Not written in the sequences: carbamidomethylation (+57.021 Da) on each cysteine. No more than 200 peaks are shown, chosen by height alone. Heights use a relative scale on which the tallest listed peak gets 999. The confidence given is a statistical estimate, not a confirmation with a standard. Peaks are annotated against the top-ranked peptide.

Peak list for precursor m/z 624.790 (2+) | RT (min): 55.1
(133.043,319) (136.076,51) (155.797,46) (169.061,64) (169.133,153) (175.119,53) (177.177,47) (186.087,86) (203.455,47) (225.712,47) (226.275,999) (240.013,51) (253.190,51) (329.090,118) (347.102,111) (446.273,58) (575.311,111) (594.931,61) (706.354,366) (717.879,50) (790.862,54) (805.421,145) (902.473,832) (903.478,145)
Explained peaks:
175.119: y1 +R
446.273: y4 +SAI
575.311: y5 +E
706.354: y6 +M
805.421: y7 +V
902.473: y8 +P
347.102: b3 +EGC
169.061: b2-H2O
329.090: b3-H2O
133.043: immonium C(cam)
903.478: y8 M+1
Possible identities:
  EGCPVMESAIR (firm)
Elemental formula: C50H85N15O18S2
Share of listed intensity explained: 57%
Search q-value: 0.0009
Observed mass: 1247.565 Da

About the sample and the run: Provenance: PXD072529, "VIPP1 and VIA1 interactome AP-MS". Species listed for the study: Synechocystis sp. PCC 6803 and Chlamydomonas reinhardtii. enzyme=trypsin. For these spectra the fragmentation method was HCD.